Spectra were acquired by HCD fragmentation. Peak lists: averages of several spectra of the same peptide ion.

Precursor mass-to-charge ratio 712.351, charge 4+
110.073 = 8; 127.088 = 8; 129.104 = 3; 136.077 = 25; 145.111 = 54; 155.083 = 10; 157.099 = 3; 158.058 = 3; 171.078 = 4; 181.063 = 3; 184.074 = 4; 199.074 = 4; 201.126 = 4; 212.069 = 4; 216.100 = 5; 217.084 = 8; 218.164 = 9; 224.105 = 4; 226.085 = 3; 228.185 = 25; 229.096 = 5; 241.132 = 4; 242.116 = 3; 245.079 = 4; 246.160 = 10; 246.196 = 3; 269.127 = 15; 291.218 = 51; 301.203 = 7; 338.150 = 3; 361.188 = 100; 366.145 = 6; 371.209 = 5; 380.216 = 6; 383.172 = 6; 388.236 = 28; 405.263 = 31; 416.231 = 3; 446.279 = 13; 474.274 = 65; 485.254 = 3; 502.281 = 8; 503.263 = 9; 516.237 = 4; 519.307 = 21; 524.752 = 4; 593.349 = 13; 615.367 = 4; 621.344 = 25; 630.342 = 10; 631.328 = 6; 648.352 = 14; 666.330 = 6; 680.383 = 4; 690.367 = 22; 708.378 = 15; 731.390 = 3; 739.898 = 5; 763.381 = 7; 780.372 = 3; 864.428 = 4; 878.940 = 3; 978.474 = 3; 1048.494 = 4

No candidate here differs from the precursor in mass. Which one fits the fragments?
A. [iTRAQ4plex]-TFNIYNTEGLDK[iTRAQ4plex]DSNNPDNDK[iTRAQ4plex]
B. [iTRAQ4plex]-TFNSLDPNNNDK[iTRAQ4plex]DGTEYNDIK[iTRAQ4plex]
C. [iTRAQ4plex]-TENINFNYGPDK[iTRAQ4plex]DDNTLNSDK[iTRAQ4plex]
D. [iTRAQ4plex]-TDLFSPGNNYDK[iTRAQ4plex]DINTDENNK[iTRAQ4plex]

D. The number of matched b and y ions is 2 for A, 3 for B, 2 for C and 14 for D.

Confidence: 0.99
Peaks accounted for:
int. PG-28: 127.088
imm. Y: 136.077
whole tag: 145.111
int. PG: 155.083
int. TD-18: 199.074
int. NT: 216.100
int. TD: 217.084
a1: 218.164
int. SPG-18: 224.105
int. NN: 229.096
int. SPG: 242.116
int. DE: 245.079
b1: 246.160
int. PGN: 269.127
y1: 291.218
b2: 361.188
int. PGNN: 383.172
y2-17: 388.236
y2: 405.263
a3: 446.279
b3: 474.274
y3-17: 502.281
int. DK[iTRAQ4plex]D: 503.263
y3: 519.307
a4: 593.349
int. K[iTRAQ4plex]DIN: 615.367
b4: 621.344
y4-18: 630.342
y4-17: 631.328
y4: 648.352
int. YDK[iTRAQ4plex]D: 666.330
a5: 680.383
b5-18: 690.367
b5: 708.378
y10-17^2: 731.390
y10^2: 739.898
y5: 763.381
y6: 864.428
y12^2: 878.940
y7: 978.474